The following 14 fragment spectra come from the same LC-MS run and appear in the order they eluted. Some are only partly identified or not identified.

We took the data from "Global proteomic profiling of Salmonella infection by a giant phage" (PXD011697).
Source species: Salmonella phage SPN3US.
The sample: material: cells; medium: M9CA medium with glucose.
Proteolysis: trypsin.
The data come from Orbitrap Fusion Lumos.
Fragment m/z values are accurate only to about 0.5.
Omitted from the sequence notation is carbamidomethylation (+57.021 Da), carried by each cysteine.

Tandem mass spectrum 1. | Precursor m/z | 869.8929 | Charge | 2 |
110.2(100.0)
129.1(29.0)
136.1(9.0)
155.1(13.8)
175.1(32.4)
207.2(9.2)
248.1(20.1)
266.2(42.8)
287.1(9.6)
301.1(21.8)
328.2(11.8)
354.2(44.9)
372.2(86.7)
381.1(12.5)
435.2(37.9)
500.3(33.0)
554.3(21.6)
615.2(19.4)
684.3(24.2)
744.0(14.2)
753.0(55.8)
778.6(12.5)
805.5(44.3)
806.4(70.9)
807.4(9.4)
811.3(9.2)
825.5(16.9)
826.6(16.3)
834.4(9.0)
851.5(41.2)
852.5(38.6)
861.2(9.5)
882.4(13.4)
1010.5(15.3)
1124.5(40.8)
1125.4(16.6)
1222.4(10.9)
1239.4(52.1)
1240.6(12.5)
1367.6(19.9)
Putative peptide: AYHKN(deam)NQAQESYER [fairly high]; alternatively AYHKNN(deam)QAQESYER [very low]
Positional isomers that this scan does not fully resolve.
Fragment assignments (best match): 110.2 [imm. H]; 136.1 [imm. Y]; 175.1 [y1]; 207.2 [a2]; 287.1 [y2-NH3]; 354.2 [b3-H2O]; 372.2 [b3]; 500.3 [b4]; 554.3 [y4]; 615.2 [b5]; 684.3 [y11^2+]; 744.0 [y12-H2O^2+]; 753.0 [y12^2+]; 811.3 [y6]; 825.5 [y13-H2O^2+]; 834.4 [y13^2+]; 861.2 [parent-H2O^2+]; 882.4 [y7]; 1010.5 [y8]; 1124.5 [y9]; 1125.4 [y9 isotope]; 1222.4 [y10-NH3]; 1239.4 [y10]; 1240.6 [y10 isotope]; 1367.6 [y11]

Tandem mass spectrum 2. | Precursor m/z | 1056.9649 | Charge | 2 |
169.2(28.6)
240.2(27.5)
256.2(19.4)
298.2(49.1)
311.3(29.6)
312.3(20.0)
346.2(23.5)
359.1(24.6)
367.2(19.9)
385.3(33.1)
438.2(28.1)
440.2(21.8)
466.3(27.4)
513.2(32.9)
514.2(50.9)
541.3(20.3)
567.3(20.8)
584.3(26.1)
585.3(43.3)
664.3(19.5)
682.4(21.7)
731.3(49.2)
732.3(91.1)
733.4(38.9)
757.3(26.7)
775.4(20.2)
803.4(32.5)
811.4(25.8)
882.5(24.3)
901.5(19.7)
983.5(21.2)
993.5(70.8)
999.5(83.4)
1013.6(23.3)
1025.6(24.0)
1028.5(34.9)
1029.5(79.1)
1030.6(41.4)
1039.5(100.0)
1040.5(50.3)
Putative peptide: EATEQSQPAAAPEAPASEQ(deam)AE [low]
Fragment assignments: 541.3 [b5-H2O]; 732.3 [y7]; 733.4 [y7 isotope]; 757.3 [b7-NH3]; 803.4 [y8]; 1013.6 [b10]; 1029.5 [y10]; 1030.6 [y10 isotope]

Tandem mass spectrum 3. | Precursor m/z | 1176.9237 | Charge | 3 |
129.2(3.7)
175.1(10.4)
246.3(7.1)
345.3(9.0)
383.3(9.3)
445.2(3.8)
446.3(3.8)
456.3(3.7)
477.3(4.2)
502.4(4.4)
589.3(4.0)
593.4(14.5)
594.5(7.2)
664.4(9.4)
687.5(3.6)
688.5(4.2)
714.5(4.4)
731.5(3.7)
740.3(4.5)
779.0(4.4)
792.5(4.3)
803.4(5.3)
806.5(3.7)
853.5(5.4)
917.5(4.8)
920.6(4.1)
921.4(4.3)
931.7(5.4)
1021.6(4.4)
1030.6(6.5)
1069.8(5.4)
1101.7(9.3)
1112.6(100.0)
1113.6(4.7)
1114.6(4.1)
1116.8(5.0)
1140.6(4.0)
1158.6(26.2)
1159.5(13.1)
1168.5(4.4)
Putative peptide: QKGHAQGYQEGLAQGLEQGQAQAQTQQAPIHAR as its M+1 isotope [fairly high]
Fragment assignments: 129.2 [b2^2+]; 175.1 [y1]; 246.3 [y2]; 345.3 [b7-H2O^2+]; 383.3 [y3]; 593.4 [y5]; 594.5 [y5 isotope]; 664.4 [y6]; 792.5 [y7]; 853.5 [b8-NH3]; 920.6 [y8]; 931.7 [y17^2+]; 1021.6 [y9]; 1112.6 [b32-H2O^3+]

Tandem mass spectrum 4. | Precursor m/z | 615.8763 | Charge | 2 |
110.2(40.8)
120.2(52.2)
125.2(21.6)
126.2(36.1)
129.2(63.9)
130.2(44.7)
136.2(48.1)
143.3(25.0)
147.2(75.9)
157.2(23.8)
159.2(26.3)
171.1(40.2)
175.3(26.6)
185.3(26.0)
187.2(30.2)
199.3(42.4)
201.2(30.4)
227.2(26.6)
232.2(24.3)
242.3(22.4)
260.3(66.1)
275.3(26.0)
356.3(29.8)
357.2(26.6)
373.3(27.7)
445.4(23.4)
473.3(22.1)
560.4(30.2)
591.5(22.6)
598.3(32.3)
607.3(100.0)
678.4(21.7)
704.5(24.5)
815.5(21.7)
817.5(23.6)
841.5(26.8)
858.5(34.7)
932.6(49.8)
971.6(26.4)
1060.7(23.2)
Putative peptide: (ac)-KQDIIFAILK [fairly high]
Fragment assignments: 120.2 [imm. F]; 129.2 [y1-H2O]; 143.3 [a1]; 147.2 [y1]; 171.1 [b1]; 242.3 [y2-H2O]; 260.3 [y2]; 356.3 [y3-NH3]; 373.3 [y3]; 591.5 [y5]; 607.3 [parent-H2O^2+]; 704.5 [y6]; 817.5 [y7]; 841.5 [b7-NH3]; 858.5 [b7]; 932.6 [y8]; 971.6 [b8]; 1060.7 [y9]

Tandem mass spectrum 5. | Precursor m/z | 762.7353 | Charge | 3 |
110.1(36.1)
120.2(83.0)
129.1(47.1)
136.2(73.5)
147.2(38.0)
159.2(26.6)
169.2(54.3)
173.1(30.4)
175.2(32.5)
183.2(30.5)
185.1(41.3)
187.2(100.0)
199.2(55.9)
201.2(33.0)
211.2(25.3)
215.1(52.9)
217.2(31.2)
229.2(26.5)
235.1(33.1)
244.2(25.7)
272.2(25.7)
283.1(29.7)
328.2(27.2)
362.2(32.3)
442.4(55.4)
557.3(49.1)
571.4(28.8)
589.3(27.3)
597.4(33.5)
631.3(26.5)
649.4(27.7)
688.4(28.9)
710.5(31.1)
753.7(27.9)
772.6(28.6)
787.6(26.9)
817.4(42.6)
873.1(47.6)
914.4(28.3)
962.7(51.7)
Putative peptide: DVFYQPVHPYSIGLLN(deam)AVPR [fairly high]
Fragment assignments: 110.1 [imm. H]; 120.2 [imm. F]; 136.2 [imm. Y]; 175.2 [y1]; 187.2 [a2]; 215.1 [b2]; 272.2 [y2]; 362.2 [b3]; 442.4 [y4]; 557.3 [y5]; 817.4 [y15^2+]

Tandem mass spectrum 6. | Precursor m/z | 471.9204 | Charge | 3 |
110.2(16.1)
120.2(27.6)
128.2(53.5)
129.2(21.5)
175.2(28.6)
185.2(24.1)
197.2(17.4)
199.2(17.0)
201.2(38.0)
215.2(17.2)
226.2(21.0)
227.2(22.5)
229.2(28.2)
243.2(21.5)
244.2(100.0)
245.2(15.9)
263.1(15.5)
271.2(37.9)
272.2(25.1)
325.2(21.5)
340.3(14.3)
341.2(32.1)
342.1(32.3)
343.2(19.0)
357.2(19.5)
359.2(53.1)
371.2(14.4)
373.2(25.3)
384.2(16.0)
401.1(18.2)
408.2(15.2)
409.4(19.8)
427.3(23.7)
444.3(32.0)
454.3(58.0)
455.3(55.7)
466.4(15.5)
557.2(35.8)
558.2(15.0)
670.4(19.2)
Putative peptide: (ac)-LDIVNFISHGTR [medium]
Fragment assignments: 110.2 [imm. H]; 120.2 [imm. F]; 128.2 [a1]; 175.2 [y1]; 243.2 [a2]; 271.2 [b2]; 384.2 [b3]; 409.4 [y7^2+]; 466.4 [y8^2+]; 557.2 [y5]; 558.2 [y5 isotope]; 670.4 [y6]

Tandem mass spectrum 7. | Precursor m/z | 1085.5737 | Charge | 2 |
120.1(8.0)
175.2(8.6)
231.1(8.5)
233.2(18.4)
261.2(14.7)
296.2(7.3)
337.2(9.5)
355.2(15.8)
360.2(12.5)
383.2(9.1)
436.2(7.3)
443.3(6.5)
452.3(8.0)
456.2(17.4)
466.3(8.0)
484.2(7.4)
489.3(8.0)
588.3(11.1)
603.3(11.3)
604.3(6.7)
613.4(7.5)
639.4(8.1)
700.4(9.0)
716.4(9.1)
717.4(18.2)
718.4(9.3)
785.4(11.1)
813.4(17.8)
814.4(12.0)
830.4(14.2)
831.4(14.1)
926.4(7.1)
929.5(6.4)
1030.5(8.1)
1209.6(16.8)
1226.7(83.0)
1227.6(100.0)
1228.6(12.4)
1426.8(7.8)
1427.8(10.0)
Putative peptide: IFTED(-h2o)GVSIPVTVIEVEANR [very low]; alternatively IFT(-h2o)EDGVSIPVTVIEVEANR [very low]; alternatively IFTE(-h2o)DGVSIPVTVIEVEANR [very low]
Positional isomers that this scan does not fully resolve.
Fragment assignments (best match): 120.1 [imm. F]; 175.2 [y1]; 233.2 [a2]; 261.2 [b2]; 360.2 [y3]; 489.3 [y4]; 588.3 [b5 or y5]; 700.4 [y6-NH3]; 716.4 [a7]; 717.4 [y6]; 718.4 [y6 isotope]; 813.4 [b8-H2O]; 814.4 [b8-H2O isotope]; 830.4 [y7]; 831.4 [b8]; 926.4 [b9-H2O]; 929.5 [y8]; 1030.5 [y9]; 1209.6 [y11-NH3]; 1226.7 [y11]; 1426.8 [y13]

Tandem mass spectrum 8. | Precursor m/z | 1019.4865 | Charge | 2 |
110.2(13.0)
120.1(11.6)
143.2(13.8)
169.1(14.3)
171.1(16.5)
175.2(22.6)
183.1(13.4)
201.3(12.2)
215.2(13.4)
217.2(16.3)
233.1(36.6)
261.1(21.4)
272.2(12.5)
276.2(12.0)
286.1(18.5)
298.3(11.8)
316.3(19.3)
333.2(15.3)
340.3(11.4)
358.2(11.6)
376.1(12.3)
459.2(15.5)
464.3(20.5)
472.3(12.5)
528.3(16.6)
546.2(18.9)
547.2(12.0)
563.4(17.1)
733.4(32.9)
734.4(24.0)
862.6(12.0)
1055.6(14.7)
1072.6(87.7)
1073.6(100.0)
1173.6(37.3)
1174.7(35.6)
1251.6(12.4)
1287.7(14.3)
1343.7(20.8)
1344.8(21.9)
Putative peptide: no peptide assigned

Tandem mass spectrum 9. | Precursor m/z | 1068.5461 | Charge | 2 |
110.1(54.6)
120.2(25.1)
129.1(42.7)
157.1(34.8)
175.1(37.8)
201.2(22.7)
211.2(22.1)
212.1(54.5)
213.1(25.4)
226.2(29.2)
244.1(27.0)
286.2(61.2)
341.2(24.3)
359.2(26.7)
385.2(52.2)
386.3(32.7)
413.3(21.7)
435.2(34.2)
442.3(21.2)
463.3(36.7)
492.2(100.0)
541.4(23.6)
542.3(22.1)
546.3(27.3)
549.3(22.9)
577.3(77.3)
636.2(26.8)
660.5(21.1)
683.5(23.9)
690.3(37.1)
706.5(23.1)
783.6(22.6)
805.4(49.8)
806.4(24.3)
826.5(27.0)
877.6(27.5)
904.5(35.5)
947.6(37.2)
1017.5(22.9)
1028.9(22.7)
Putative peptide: RALEITAALAYMQNNYHR as its M+1 isotope [very low]; alternatively SRLAYDGLSYSTYRSQIR [very low]
More than one peptide fits the precursor and some of the fragments.
Fragment assignments (best match): 110.1 [imm. H]; 129.1 [a1]; 157.1 [y1-H2O]; 175.1 [y1]; 211.2 [b2-NH3]; 341.2 [b3]; 442.3 [a4]; 826.5 [b8]

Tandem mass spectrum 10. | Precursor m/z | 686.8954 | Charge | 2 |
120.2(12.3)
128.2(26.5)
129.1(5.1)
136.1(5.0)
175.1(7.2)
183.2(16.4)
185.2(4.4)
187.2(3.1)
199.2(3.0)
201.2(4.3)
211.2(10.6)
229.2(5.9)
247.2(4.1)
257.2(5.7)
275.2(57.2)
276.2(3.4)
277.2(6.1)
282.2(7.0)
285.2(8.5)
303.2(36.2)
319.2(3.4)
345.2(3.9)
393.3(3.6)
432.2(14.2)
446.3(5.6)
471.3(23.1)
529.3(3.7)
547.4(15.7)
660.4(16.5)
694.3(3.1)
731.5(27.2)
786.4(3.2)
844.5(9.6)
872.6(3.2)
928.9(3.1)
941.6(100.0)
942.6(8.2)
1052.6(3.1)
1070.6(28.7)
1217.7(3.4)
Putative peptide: (ac)-IFEPLALTTGIR [fairly high]
Fragment assignments: 120.2 [imm. F]; 128.2 [a1]; 175.1 [y1]; 275.2 [a2]; 285.2 [b2-H2O]; 303.2 [b2]; 345.2 [y3]; 432.2 [b3]; 446.3 [y4]; 471.3 [y9^2+]; 547.4 [y5]; 660.4 [y6]; 731.5 [y7]; 844.5 [y8]; 941.6 [y9]; 942.6 [y9 isotope]; 1052.6 [y10-H2O]; 1070.6 [y10]; 1217.7 [y11]

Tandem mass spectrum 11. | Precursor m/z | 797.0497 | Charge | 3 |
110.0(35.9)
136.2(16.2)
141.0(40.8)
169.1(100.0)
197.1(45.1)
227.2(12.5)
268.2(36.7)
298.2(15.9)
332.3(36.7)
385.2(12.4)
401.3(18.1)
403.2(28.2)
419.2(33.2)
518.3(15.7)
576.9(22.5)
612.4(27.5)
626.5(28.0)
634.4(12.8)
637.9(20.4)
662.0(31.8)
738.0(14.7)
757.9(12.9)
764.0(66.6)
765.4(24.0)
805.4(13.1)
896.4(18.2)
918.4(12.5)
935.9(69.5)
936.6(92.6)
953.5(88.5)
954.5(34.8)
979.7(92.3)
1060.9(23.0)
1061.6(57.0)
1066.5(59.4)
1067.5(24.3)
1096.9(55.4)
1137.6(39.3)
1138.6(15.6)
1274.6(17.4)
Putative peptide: not identified

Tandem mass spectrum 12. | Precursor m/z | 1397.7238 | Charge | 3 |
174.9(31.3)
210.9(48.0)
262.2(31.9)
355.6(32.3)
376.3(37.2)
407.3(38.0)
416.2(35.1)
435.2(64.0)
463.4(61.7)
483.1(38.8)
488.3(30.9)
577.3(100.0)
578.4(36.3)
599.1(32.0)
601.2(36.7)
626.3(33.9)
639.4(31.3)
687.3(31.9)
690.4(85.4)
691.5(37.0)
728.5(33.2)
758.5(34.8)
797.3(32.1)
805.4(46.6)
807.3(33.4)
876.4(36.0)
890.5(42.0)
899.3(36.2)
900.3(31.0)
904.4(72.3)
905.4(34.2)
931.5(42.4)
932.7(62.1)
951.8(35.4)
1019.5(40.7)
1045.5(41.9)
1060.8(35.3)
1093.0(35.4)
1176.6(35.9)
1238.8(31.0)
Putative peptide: no peptide assigned

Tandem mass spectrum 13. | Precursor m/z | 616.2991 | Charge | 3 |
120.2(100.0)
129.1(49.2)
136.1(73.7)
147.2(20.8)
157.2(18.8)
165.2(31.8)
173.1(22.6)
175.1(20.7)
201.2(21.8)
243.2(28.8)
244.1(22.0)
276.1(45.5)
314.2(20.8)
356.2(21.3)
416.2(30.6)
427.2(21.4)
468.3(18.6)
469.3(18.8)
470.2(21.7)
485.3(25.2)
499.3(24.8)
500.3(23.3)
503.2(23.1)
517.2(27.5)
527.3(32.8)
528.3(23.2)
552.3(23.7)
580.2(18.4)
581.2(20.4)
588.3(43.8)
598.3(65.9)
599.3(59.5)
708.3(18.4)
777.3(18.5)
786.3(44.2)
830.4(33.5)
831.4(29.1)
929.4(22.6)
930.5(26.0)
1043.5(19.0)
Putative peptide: LRPCTGGVEPASVMDEK as its M+1 isotope [high]
Fragment assignments: 129.1 [y1-H2O]; 147.2 [y1]; 276.1 [y2]; 499.3 [a4]; 503.2 [y9^2+]; 527.3 [b4]; 581.2 [y11^2+]; 708.3 [y6]; 777.3 [b15-NH3^2+ or b15-H2O^2+]; 786.3 [b15^2+]

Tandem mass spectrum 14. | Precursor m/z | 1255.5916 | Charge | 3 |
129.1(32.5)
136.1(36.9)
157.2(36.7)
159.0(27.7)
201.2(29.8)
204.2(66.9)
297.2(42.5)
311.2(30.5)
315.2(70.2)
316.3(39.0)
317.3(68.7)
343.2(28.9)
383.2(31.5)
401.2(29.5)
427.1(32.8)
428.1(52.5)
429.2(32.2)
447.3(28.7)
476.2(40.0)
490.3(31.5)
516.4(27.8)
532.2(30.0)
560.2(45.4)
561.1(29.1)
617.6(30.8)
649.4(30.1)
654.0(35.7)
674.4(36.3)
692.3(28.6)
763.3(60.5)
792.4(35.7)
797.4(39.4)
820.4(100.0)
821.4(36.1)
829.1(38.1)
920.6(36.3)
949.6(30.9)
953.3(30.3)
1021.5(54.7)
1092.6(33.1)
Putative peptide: NTVLMPSYVNIGAYVDEGTM(ox)VDTWATVGSCAQIGK as its M+1 isotope [very low]; alternatively NTVLMPSYVNIGAYVDEGTM(ox)VDTWATVGSCAQ(deam)IGK [very low]
Fragment assignments (best match): 129.1 [y1-H2O]; 136.1 [imm. Y]; 159.0 [imm. W]; 204.2 [y2]; 297.2 [b3-H2O]; 315.2 [b3]; 317.3 [y3]; 428.1 [b4]; 516.4 [y5]; 763.3 [y7]; 820.4 [y8]; 821.4 [y8 isotope]; 949.6 [y18^2+]